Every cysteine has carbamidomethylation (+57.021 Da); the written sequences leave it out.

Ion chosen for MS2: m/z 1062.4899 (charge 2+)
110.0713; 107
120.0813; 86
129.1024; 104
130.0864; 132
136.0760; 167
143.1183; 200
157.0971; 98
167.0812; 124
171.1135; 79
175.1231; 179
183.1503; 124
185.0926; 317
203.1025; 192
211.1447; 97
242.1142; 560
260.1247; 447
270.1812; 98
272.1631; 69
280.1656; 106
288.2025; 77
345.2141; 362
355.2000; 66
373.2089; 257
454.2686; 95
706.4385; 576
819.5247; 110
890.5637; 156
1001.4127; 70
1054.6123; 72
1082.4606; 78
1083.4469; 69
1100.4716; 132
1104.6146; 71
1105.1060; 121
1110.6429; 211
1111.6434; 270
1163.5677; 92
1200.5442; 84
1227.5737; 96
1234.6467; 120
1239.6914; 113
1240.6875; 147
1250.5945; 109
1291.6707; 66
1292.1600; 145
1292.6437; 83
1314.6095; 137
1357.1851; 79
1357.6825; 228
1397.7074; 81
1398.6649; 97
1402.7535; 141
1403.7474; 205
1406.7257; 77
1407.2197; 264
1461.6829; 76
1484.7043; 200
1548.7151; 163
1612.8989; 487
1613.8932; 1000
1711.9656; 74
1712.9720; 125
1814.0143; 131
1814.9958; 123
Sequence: YDPSISFSGM(ox)SLSDTMTLR
How sure: 65%
Lower-ranked matches: YDPSISFSGMSLSDTM(ox)TLR - 20%
Same sequence; the site is what is uncertain.
From protein: Beta/gamma crystallin domain-containing protein 1 (CRYBG1, Q9Y4K1)
Position in protein: 1400-1418
Protein's organism: Homo sapiens
Precursor neutral mass: 2122.965 Da
Assigned peaks for the leading candidate: 1484.7043: y14-64, 175.1231: y1, 136.0760: imm. Y, 1548.7151: y14, 1314.6095: y12, 1227.5737: y11, 120.0813: imm. F, 288.2025: y2, 1461.6829: y13, 1083.4469: b10-18

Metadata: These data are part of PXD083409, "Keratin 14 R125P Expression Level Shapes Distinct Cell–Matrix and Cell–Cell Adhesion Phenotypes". The sample originates from Homo sapiens. For digestion, trypsin was used. Source instrument: Q Exactive HF.